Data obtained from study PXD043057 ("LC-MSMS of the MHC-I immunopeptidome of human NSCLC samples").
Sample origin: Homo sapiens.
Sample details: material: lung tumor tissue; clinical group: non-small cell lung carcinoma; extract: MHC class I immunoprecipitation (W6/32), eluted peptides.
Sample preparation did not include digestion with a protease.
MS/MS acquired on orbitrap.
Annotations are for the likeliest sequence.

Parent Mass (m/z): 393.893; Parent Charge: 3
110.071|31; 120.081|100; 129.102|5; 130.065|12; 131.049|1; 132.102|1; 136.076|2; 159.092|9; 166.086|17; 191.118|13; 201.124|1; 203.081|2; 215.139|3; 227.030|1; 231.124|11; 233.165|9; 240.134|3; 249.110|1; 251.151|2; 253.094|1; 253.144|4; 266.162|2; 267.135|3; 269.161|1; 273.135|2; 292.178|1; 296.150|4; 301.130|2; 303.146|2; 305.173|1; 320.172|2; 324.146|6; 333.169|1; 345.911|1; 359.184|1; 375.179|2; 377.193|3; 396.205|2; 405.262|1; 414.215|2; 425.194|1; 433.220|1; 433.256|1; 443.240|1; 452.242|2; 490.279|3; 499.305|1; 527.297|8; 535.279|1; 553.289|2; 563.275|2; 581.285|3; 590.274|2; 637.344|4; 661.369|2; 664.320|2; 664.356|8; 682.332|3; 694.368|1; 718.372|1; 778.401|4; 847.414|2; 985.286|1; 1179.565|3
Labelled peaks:
132.102 y1+ +L
269.161 y2+ +H
320.172 b2+ +RY
433.256 b3+ +L
661.369 b5+ +LD
251.151 y2-H2O+
303.146 b2-NH3+
292.178 a2+
405.262 a3+
110.071 H immonium
136.076 Y immonium
Putative IDs:
1) RYLLDHLHL (0.90)
Modifications: none | Chemical formula: C55H86N16O13 | Explained intensity: 15% | Bond coverage: 5 of 8 | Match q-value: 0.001 | Protein: Ubiquitin carboxyl-terminal hydrolase 3 (USP3, Q9Y6I4) | Position in protein: 266-274 | Taxon: Homo sapiens
Probable second peptide in the scan: HYILHNSFF, charge 3, m/z 393.20; its peaks: y1+ 166.086, b2+ 301.130, b3+ 414.215, b4+ 527.297, b5+ 664.356, b6+ 778.401